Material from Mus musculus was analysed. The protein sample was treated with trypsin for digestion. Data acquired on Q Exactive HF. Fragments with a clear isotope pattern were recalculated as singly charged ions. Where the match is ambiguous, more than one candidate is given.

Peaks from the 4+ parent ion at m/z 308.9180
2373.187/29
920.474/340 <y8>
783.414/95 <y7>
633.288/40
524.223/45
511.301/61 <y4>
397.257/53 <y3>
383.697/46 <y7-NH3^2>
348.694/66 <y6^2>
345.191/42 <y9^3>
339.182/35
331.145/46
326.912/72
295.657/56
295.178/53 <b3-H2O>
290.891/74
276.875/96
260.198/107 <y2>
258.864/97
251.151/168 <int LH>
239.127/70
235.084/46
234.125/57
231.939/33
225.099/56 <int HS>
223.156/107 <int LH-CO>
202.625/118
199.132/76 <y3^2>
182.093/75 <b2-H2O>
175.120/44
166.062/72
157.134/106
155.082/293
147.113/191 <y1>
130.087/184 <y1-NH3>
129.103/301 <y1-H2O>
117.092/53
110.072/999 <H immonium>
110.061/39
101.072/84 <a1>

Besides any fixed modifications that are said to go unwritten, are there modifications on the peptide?
No, there is none to report.

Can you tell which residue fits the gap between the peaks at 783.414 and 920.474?
Observed 137.060, residue mass 137.059, matched to histidine (H).

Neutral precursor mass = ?
Multiplying (m/z − 1.00728) by 4 gives a neutral mass of 1231.643 Da.

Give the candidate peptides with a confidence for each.
QALHSGQNHLK (high, 99%)

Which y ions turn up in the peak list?
y1, y2, y3, y4, y6, y7, y8 and y9.